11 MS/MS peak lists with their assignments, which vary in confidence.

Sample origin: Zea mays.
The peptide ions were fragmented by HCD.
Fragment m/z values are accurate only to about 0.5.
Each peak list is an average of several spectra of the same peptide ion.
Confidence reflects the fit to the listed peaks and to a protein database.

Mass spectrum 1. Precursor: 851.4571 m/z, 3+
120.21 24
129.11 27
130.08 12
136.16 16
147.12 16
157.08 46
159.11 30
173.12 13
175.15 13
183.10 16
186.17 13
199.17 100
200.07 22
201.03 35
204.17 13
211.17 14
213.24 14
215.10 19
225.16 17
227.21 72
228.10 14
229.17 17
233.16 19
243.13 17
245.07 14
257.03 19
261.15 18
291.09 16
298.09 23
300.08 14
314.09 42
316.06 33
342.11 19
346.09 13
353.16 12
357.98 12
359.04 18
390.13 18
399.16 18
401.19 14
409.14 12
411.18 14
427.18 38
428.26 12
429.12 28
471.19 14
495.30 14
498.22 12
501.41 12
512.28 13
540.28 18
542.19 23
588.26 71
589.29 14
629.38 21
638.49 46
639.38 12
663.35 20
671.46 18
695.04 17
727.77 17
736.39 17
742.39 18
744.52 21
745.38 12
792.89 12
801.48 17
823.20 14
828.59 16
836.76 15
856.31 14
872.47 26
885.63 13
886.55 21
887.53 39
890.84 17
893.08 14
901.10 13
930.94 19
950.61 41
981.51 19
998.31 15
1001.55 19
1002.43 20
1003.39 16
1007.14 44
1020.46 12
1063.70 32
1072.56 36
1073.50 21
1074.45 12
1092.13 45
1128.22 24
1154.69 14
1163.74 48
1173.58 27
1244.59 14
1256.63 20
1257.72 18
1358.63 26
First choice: LLAELLDEALLNAGNN(deam)GNKPSLSGK, probability 75%; or LLAELLDEALLNAGN(deam)NGNKPSLSGK, probability 25%
Assignments, assuming the first: 147.12: y1, 204.17: y2, 291.09: y3, 588.26: y6, 887.53: y9, 1002.43: y10, 1173.58: y12, 1244.59: y13, 1358.63: y14, 736.39: y15²⁺, 792.89: y16²⁺, 828.59: y17²⁺, 893.08: y18²⁺, 950.61: y19²⁺, 1007.14: y20²⁺, 1063.70: y21²⁺, 1128.22: y22²⁺, 1163.74: y23²⁺, 227.21: b2, 298.09: b3, 427.18: b4, 540.28: b5, 129.11: y1-H2O, 199.17: a2, 512.28: a5, 428.26: b4 13C, 589.29: y6 13C, 1003.39: y10 13C

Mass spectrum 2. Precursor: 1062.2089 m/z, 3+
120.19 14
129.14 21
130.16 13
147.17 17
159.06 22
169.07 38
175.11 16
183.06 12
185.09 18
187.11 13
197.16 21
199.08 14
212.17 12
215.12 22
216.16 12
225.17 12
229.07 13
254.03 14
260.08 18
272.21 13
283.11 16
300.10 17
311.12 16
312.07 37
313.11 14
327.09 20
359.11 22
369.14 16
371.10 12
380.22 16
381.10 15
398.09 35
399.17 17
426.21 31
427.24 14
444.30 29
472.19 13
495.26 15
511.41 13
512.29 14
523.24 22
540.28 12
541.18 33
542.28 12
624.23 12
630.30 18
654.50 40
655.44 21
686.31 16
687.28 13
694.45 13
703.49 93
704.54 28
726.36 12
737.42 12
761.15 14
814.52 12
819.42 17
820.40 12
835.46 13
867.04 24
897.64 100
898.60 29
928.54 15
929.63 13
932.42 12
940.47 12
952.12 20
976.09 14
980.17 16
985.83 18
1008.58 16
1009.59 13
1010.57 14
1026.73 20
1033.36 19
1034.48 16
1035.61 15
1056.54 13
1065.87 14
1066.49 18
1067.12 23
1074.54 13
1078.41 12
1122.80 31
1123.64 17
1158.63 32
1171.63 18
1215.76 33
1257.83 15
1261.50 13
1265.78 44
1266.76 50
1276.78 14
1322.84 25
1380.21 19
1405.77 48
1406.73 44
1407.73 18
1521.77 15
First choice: N(deam)GGPVDITNALNN(deam)GLLVDPHDQNAIADALLK, probability 85%; or NGGPVDITN(deam)ALNN(deam)GLLVDPHDQNAIADALLK, probability 5%
From protein: Sucrose-phosphate synthase (SPS, P31927)
Protein positions: 612-642
Order not fixed by the main ion series: N1-P4, I7-T8, N12-N13, G14-L15, L16-D18, P19-H20, D21-Q22, A24-I25, A26-D27
Assignments, assuming the first: 147.17: y1, 260.08: y2, 187.11: y3²⁺, 444.30: y4, 630.30: y6, 814.52: y8, 928.54: y9, 1171.63: y11, 1405.77: y13, 703.49: y13²⁺, 867.04: y16²⁺, 952.12: y18²⁺, 1066.49: y20²⁺, 1122.80: y21²⁺, 1158.63: y22²⁺, 1215.76: y23²⁺, 1322.84: y25²⁺, 1380.21: y26²⁺, 327.09: b4, 426.21: b5, 541.18: b6, 940.47: b10, 129.14: y1-H2O, 523.24: b6-H2O

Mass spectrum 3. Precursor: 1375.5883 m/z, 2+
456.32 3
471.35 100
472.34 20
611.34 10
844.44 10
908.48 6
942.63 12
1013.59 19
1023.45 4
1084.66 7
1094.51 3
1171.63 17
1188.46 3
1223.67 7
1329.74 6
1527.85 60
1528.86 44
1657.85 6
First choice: M(ox)SSSSDPEADAEPTSASAAVEGADPAQR, probability 90%
Order not fixed by the main ion series: M1-D6, P7-A9, P13-T14, S15-A16, V20-D24, P25-R28
Assignments: 471.35: y4, 942.63: y9, 1013.59: y10, 1084.66: y11, 1171.63: y12, 1329.74: y14, 1527.85: y16, 611.34: b6, 908.48: b9, 1023.45: b10, 1094.51: b11, 1223.67: b12, 472.34: y4 13C, 1528.86: y16 13C

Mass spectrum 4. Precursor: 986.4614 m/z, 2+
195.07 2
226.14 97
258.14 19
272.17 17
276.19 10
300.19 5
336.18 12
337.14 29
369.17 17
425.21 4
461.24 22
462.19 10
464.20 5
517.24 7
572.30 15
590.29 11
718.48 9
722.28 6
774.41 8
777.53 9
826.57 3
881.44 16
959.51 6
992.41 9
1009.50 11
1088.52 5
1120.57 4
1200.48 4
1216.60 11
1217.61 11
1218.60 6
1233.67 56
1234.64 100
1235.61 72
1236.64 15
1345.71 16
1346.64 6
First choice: QQQPQQPQQYQQ(deam)GQEK, probability 55%; or QQQPQQPQQYQQGQ(deam)EK, probability 20%; or QQQPQQPQQYQ(deam)QGQEK, probability 10%
From protein: 50 kDa gamma-zein (GRMZM2G138689, C0P381)
Protein positions: 148-163
Assignments, assuming the first: 276.19: y2, 461.24: y4, 590.29: y5, 718.48: y6, 881.44: y7, 1009.50: y8, 1234.64: y10, 258.14: y2-H2O, 572.30: y5-H2O, 992.41: y8-NH3, 1120.57: y9-NH3, 1216.60: y10-H2O, 1217.61: y10-NH3, 1345.71: y11-NH3, 464.20: b4-H2O, 1218.60: y10-NH3 13C, 1235.61: y10 13C, 1346.64: y11-NH3 13C

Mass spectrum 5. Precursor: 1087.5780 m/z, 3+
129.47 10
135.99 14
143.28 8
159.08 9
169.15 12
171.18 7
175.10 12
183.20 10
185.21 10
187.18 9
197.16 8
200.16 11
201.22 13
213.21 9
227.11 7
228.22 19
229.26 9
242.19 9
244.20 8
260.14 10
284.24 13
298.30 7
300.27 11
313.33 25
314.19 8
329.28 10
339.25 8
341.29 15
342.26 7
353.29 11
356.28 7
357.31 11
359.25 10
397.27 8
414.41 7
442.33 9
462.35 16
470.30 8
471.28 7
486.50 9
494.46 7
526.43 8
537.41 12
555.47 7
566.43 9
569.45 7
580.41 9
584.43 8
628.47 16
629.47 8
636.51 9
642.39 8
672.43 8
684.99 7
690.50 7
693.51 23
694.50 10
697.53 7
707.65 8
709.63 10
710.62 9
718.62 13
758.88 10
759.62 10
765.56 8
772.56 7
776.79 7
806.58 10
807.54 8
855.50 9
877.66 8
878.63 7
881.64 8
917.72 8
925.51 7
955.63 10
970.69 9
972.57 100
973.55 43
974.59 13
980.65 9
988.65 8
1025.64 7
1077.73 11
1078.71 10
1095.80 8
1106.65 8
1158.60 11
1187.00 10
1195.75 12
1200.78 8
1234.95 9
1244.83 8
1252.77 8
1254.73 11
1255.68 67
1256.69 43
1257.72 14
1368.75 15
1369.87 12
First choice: LGGIPVGVIAVETQTVMQVIPADPGQLDSAER, probability 90%
Order not fixed by the main ion series: L1-G2, P5-V6, G7-V8, V11-V19, A22-D23, P24-Q26, L27-D28, S29-E31
Assignments: 175.10: y1, 462.35: y4, 690.50: y6, 972.57: y9, 1158.60: y11, 1255.68: y12, 628.47: y12²⁺, 1368.75: y13, 684.99: y13²⁺, 171.18: b2, 228.22: b3, 341.29: b4, 537.41: b6, 693.51: b8, 806.58: b9, 877.66: b10, 672.43: y6-H2O, 143.28: a2, 200.16: a3, 313.33: a4, 566.43: a7, 1077.73: a12, 694.50: b8 13C, 973.55: y9 13C, 1256.69: y12 13C, 1369.87: y13 13C

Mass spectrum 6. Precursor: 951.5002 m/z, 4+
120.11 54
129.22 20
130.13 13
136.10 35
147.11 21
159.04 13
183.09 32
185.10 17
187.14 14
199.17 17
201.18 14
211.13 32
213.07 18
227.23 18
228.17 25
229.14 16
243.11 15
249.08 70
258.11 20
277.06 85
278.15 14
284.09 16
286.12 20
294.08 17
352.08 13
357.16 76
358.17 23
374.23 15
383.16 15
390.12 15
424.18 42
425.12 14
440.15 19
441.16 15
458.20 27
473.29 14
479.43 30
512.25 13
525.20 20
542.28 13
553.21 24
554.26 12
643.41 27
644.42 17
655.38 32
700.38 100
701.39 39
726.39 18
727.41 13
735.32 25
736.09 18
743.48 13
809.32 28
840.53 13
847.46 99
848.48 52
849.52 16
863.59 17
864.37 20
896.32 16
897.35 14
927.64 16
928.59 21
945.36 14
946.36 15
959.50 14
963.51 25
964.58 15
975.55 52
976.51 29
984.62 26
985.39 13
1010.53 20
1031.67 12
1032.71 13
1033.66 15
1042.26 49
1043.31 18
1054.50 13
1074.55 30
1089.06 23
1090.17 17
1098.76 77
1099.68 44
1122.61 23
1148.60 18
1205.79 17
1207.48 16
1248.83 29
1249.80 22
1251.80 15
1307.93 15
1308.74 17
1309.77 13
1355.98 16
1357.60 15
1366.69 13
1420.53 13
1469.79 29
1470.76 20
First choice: LYFEPLTVEDVSN(deam)VLDLERPDGIIVQFGGQTPLK, probability 85%; or LYFEPLTVEDVSNVLDLERPDGIIVQFGGQ(deam)TPLK, probability 10%
Order not fixed by the main ion series: L1-Y2, P5-T7, E9-D10, V11-S12, L17-E18, R19-D21, G22-I23, G29-Q30, P32-L33
Assignments, assuming the first: 147.11: y1, 357.16: y3, 458.20: y4, 643.41: y6, 700.38: y7, 847.46: y8, 975.55: y9, 1074.55: y10, 1357.60: y13, 863.59: y16²⁺, 984.62: y18²⁺, 1042.26: y19²⁺, 1098.76: y20²⁺, 1148.60: y21²⁺, 1205.79: y22²⁺, 277.06: b2, 424.18: b3, 553.21: b4, 864.37: b7, 963.51: b8, 1207.48: b10, 1308.74: b23²⁺, 243.11: y2-NH3, 249.08: a2, 120.11: immonium F, 136.10: immonium Y, 358.17: y3 13C, 425.12: b3 13C, 701.39: y7 13C, 848.48: y8 13C, 964.58: b8 13C, 976.51: y9 13C

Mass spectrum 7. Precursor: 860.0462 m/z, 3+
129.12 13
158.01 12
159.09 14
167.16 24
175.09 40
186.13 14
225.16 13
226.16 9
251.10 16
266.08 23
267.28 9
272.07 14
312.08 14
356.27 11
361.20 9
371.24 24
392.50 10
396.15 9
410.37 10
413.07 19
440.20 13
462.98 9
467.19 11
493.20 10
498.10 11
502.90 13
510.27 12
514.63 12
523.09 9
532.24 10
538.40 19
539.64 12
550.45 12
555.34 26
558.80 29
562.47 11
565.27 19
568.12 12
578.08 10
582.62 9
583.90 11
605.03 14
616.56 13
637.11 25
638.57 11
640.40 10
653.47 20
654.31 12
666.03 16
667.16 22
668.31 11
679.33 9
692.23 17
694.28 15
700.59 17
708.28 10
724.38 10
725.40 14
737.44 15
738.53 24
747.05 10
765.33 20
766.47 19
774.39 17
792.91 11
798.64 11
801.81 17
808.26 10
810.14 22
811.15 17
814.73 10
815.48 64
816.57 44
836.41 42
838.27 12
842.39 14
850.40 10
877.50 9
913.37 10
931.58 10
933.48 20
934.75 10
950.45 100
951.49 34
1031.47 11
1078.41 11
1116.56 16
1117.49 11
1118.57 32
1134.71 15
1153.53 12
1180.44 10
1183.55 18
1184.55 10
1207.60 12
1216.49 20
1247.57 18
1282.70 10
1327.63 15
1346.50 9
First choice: NAVTHNGAANPSVESTDM(ox)IDS(ph)PVR, probability 99%
Order not fixed by the main ion series: N1-A2, V3-G7, P11-E14, T16-D17, M18-S21, P22-V23
Assignments: 175.09: y1, 371.24: y3, 913.37: y7, 1216.49: y10, 186.13: b2, 694.28: b7, 765.33: b8, 836.41: b9, 950.45: b10, 725.40: b15²⁺, 440.20: y4-H3PO4, 555.34: y5-H3PO4, 1031.47: y9-H3PO4, 1118.57: y10-H3PO4, 1247.57: y11-H3PO4, 1116.56: b12-H2O, 951.49: b10 13C, 1117.49: b12-H2O 13C

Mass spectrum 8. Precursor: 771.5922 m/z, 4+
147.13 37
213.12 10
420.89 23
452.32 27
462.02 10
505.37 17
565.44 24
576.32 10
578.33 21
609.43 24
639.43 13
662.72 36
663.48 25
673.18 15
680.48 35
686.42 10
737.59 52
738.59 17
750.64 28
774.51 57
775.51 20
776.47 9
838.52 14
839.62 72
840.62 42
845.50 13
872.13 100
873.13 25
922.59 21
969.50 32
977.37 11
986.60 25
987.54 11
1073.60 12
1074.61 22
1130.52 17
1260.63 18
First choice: NEHALDM(ox)AAPVHGNPGDPNGSM(ox)DDYSLVK, probability 90%
Order not fixed by the main ion series: N1-A4, D6-A9, P10-N14, P15-D17, P18-N19, Y25-V28
Assignments: 147.13: y1, 609.43: y5, 839.62: y7, 986.60: y8, 1073.60: y9, 1130.52: y10, 452.32: b4, 565.44: b5, 969.50: b9, 737.59: b14²⁺, 872.13: b17²⁺, 977.37: b19²⁺, 680.48: b6 or b13²⁺, 840.62: y7 13C, 987.54: y8 13C

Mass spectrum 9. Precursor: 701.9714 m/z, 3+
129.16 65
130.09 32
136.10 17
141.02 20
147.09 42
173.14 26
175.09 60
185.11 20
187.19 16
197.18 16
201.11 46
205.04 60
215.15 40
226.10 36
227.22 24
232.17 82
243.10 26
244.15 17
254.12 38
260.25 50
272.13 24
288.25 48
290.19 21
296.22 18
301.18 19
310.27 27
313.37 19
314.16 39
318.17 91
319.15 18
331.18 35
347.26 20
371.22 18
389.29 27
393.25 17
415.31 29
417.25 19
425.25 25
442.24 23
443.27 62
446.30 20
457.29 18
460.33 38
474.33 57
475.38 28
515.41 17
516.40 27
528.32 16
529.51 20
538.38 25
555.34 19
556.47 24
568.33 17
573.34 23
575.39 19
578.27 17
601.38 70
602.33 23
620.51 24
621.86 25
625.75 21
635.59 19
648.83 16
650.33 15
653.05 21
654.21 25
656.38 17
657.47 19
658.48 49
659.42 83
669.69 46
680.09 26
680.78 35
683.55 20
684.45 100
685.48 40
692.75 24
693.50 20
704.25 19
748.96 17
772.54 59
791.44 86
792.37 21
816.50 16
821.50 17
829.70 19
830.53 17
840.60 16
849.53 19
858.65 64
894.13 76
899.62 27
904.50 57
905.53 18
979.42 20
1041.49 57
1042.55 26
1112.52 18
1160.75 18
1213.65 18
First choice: M(ox)GLAGDGSADTAHLSNNEN(deam)GR, probability 95%
Order not fixed by the main ion series: G5-D6, G7-D10, N16-E18
Assignments: 175.09: y1, 232.17: y2, 347.26: y3, 704.25: y6, 791.44: y7, 904.50: y8, 1041.49: y9, 1112.52: y10, 1213.65: y11, 772.54: y15²⁺, 858.65: y17²⁺, 894.13: y18²⁺, 979.42: y20²⁺, 205.04: b2, 318.17: b3, 389.29: b4, 657.47: b14²⁺, 371.22: b4-H2O, 748.96: b16-H2O²⁺, 290.19: a3, 446.30: b5 or b10²⁺, 792.37: y7 13C, 905.53: y8 13C, 1042.55: y9 13C

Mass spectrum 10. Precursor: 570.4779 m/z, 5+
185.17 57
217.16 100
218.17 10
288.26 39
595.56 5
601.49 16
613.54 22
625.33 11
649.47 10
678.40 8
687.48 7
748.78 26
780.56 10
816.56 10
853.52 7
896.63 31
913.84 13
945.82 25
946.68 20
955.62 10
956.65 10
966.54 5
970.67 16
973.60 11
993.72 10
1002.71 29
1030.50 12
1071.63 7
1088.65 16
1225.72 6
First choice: LMIVSDLDHTM(ox)VDHHDEENLSLLR, probability 50%; or LM(ox)IVSDLDHTMVDHHDEENLSLLR, probability 40%
From protein: Sucrose-phosphatase 1 (SPP1, Q9FQ11)
Protein positions: 10-33
Assignments, assuming the first: 288.26: y2, 601.49: y5, 973.60: y8, 1088.65: y9, 1225.72: y10, 613.54: y10²⁺, 955.62: y8-H2O, 956.65: y8-NH3, 1071.63: y9-NH3, 853.52: y14-H2O²⁺, 217.16: a2

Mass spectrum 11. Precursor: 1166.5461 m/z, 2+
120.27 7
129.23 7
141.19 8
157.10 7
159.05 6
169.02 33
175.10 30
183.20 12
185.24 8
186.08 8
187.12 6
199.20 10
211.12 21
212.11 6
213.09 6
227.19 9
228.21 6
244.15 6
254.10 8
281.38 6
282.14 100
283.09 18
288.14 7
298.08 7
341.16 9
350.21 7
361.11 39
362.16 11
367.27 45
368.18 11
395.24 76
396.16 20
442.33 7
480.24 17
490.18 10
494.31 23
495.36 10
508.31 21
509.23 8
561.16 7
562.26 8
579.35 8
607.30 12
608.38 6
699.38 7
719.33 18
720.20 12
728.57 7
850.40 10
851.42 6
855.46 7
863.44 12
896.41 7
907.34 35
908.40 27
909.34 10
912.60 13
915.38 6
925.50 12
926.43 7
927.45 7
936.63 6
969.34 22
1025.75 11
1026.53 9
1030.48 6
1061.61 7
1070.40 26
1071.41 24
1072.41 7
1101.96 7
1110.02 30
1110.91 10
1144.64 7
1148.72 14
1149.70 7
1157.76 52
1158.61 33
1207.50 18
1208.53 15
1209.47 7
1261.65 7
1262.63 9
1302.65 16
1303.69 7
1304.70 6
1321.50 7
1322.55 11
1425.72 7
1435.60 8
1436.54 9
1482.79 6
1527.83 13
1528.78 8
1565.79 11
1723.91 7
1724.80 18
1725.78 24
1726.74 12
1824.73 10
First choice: LPAILVC(cam)EN(deam)NHYGMGTAEWR, probability 55%; or LPAILVC(cam)ENN(deam)HYGMGTAEWR, probability 40%
Assignments, assuming the first: 175.10: y1, 361.11: y2, 490.18: y3, 561.16: y4, 719.33: y6, 850.40: y7, 907.34: y8, 1070.40: y9, 1207.50: y10, 1321.50: y11, 1436.54: y12, 1565.79: y13, 1725.78: y14, 863.44: y14²⁺, 1824.73: y15, 969.34: y16²⁺, 1061.61: y18²⁺, 1110.02: y19²⁺, 211.12: b2, 282.14: b3, 395.24: b4, 508.31: b5, 607.30: b6, 896.41: b8, 1262.63: b11, 1425.72: b12, 1482.79: b13, 157.10: y1-H2O, 183.20: a2, 254.10: a3, 367.27: a4, 480.24: a5, 579.35: a6, 1157.76: prec-H2O²⁺, 159.05: immonium W, 362.16: y2 13C, 396.16: b4 13C, 509.23: b5 13C, 608.38: b6 13C, 851.42: y7 13C, 1208.53: y10 13C, 1726.74: y14 13C